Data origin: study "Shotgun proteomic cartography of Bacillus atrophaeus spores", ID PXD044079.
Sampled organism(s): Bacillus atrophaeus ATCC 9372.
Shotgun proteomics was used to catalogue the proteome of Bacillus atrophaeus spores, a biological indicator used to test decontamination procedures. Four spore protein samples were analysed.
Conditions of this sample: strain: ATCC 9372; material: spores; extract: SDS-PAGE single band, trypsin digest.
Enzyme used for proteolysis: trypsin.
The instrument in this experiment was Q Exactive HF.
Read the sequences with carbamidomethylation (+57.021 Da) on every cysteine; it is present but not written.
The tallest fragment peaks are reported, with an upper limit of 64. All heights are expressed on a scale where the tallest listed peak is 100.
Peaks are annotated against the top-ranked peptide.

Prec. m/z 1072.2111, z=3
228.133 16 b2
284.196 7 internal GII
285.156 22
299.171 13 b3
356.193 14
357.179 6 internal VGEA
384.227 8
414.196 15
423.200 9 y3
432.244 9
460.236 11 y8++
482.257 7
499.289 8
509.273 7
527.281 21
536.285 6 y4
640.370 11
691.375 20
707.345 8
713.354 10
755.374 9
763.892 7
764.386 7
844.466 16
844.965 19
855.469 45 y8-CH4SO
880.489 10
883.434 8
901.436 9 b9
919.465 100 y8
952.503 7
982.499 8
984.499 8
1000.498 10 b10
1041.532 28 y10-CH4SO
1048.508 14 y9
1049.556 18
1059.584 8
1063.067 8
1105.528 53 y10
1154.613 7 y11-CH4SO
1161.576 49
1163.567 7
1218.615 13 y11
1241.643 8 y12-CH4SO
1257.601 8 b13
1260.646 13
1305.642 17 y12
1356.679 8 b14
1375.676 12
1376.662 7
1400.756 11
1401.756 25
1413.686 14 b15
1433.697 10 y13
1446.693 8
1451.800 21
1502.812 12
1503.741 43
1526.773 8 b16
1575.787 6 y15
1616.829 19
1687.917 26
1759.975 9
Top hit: NLATGTDVEVGEAVGIIAAQSIGEPGTQLTM[Oxidation]R
ID confidence: 0.99
Modifications: oxidation on M31
Formula: C135H228N38O50S
Matched intensity: 44%
Cleavages seen: 17 of 31
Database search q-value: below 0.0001
Neutral mass: 3213.611 Da
Residues the ladder does not order: N1-L2, T4-E9, G11-A13, P25-Q28, T30-R32